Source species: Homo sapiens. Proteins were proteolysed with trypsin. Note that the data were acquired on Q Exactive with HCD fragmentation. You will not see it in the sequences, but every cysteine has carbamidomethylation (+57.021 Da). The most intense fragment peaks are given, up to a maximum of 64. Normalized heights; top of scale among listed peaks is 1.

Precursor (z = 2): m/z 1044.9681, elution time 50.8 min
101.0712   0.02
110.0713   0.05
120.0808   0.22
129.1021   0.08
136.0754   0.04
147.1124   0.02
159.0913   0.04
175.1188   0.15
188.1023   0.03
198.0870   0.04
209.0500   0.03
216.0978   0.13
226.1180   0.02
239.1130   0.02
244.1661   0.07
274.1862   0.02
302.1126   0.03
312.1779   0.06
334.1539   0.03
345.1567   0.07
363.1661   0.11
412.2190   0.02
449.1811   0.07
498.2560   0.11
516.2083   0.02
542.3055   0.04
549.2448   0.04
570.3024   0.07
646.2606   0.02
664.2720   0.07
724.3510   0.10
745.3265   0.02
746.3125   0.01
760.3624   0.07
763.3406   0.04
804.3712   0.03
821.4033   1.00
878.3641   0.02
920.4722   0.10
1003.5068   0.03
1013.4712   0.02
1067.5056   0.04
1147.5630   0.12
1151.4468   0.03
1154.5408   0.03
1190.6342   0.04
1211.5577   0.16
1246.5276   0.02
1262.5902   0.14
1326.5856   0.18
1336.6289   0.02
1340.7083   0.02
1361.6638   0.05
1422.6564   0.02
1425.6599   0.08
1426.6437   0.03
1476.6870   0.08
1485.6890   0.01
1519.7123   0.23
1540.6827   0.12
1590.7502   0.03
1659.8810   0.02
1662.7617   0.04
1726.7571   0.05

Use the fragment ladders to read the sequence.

Precursor record: m/z 1044.9681 | charge 2+ | neutral mass 2087.922 Da.

y ions: C-terminus first, starting mass water plus a proton (19.018):
y1 175.1188: +156.1010 = R
y2 312.1779: +137.0591 = H
y3 498.2560: +186.0781 = W
y5 724.3510: +226.0950 = maybe E + P; order not shown
y6 821.4033: +97.0523 = P
y7 920.4722: +99.0689 = V
y8 1067.5056: +147.0334 = M(+15.99)
y9 1154.5408: +87.0352 = S
y10 1211.5577: +57.0169 = G
y11 1326.5856: +115.0279 = D
y12 1425.6599: +99.0743 = V
y13 1540.6827: +115.0228 = D
y14 1726.7571: +186.0744 = W
End of the y ladder to MH+: 362.17 = unidentified residues

For the b series, read from the N-terminus and start from a proton (1.007):
b2 216.0978: +215.0905 = maybe N + T, or Q + S; order not shown
b3 363.1661: +147.0683 = F
b4 549.2448: +186.0787 = W
b5 664.2720: +115.0272 = D
b6 763.3406: +99.0686 = V
b7 878.3641: +115.0235 = D

Combined: [215.0905]FWDVDGSM[Oxidation]VP[226.0950]WHR. These steps give only the mass of each gap.

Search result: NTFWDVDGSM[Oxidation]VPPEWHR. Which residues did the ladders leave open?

The gap of 215.0905 is NT, calculated 215.091.
The gap of 226.0950 is PE, calculated 226.095.
Whole peptide: calculated 2087.916 Da, measured 2087.922.

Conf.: 99%
Fragment annotation: 110.07 = Imm-H, 120.08 = Imm-F, 159.09 = Imm-W, 175.12 = y1, 188.10 = a2, 198.09 = b2-H2O, 216.10 = b2, 302.11 = int(WD), 312.18 = y2, 334.15 = int(FW), 345.16 = b3-H2O, 363.17 = b3, 449.18 = int(FWD), 498.26 = y3, 516.21 = int(WDVD), 549.24 = b4, 646.26 = b5-H2O, 664.27 = b5, 724.35 = y5, 745.33 = b6-H2O, 746.31 = b6-NH3, 763.34 = b6, 804.37 = y6-NH3, 821.40 = y6, 878.36 = b7, 920.47 = y7, 1003.51 = y8-CH4SO, 1067.51 = y8, 1147.56 = y10-CH4SO, 1151.45 = b10-H2O, 1154.54 = y9, 1211.56 = y10, 1262.59 = y11-CH4SO, 1326.59 = y11, 1361.66 = y12-CH4SO, 1425.66 = y12, 1476.69 = y13-CH4SO, 1540.68 = y13, 1662.76 = y14-CH4SO, 1726.76 = y14